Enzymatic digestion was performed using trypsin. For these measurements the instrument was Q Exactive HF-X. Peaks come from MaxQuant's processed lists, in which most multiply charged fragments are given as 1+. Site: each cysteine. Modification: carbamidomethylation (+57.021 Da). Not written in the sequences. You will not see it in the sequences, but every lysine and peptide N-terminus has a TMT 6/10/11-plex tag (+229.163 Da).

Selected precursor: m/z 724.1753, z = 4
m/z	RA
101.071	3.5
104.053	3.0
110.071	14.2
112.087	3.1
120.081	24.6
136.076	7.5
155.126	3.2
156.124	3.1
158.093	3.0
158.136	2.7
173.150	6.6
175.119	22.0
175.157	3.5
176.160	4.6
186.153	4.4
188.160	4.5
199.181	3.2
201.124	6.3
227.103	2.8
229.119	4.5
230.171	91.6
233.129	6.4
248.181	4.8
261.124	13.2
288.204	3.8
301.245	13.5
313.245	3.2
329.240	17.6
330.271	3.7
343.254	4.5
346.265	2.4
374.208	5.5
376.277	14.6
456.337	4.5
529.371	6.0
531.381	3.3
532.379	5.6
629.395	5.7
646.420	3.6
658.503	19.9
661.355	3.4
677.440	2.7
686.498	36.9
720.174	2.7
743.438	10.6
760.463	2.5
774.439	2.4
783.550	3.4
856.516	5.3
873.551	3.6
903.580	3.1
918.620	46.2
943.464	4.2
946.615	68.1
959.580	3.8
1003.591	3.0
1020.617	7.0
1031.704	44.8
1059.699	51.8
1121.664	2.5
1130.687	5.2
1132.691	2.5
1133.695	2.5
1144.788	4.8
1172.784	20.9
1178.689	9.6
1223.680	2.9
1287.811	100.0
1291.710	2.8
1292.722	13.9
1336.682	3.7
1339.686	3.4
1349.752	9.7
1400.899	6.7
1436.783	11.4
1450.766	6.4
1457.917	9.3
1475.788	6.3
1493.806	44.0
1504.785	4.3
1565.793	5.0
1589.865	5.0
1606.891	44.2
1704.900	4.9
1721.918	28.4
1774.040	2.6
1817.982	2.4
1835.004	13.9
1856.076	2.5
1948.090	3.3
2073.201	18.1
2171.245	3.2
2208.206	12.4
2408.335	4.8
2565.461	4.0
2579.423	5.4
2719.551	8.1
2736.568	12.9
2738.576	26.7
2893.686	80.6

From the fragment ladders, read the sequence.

Precursor at m/z 724.1753 and 4+, hence neutral mass 2892.672 Da.

Reading from the C-terminal end, the y series starts at water plus a proton (19.018):
y1 175.119: +156.101 = R
y2 532.379: +357.260 = K(+229.16)
y3 646.420: +114.041 = N
y4 760.463: +114.043 = N
y5 873.551: +113.088 = L/I
y6 1020.617: +147.066 = F
y7 1121.664: +101.047 = T
y8 1178.689: +57.025 = G
y9 1292.722: +114.033 = N
y10 1349.752: +57.030 = G
y11 1436.783: +87.031 = S
y12 1493.806: +57.023 = G
y13 1606.891: +113.085 = L/I
y14 1721.918: +115.027 = D
y15 1835.004: +113.086 = L/I
y16 1948.090: +113.086 = L/I
y18 2208.206: +260.116 = a gap (could be L/I + M(+15.99), or P + Y, in either order)
y19 2565.461: +357.255 = K(+229.16)
Last y -> MH+ (whole peptide): 328.22 = V with the terminal +229.16

Series: b; read from: N-terminus; start: a proton (1.007):
b1 329.240: +328.233 = V with the terminal +229.16
b2 686.498: +357.258 = K(+229.16)
b3 783.550: +97.052 = P
b4 946.615: +163.065 = Y
b5 1059.699: +113.084 = L/I
b6 1172.784: +113.085 = L/I
b7 1287.811: +115.027 = D
b8 1400.899: +113.088 = L/I
b9 1457.917: +57.018 = G

The assignment is VKPYIIDLGSGNGTFLNNKR, and calculation gives its mass as 2892.679 Da. The steps do not tell L from I, so the letters chosen there are not shown by the ladders.

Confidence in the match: confident
Peak labels: 112.087 -> immonium R-NH3, 120.081 -> immonium F, 136.076 -> immonium Y, 158.093 -> y1-NH3, 175.119 -> y1, 201.124 -> ID-CO internal, 229.119 -> ID internal, 230.171 -> cleaved tag, 233.129 -> PY-CO internal, 261.124 -> PY internal, 301.245 -> a1, 329.240 -> b1, 374.208 -> PYI internal, 532.379 -> y2, 629.395 -> y3-NH3, 646.420 -> y3, 658.503 -> a2, 686.498 -> b2, 743.438 -> y4-NH3, 760.463 -> y4, 783.550 -> b3, 856.516 -> y5-NH3, 873.551 -> y5, 918.620 -> a4, 946.615 -> b4, 1003.591 -> y6-NH3, 1020.617 -> y6, 1031.704 -> a5, 1059.699 -> b5, 1121.664 -> y7, 1144.788 -> a6, 1172.784 -> b6, 1178.689 -> y8, 1287.811 -> b7, 1292.722 -> y9, 1349.752 -> y10, 1400.899 -> b8, 1436.783 -> y11, 1457.917 -> b9, 1475.788 -> y12-H2O, 1493.806 -> y12, 1589.865 -> y13-NH3, 1606.891 -> y13, 1704.900 -> y14-NH3, 1721.918 -> y14, 1817.982 -> y15-NH3, 1835.004 -> y15, 1856.076 -> b14-H2O, 1948.090 -> y16, 2208.206 -> y18, 2565.461 -> y19, 2893.686 -> p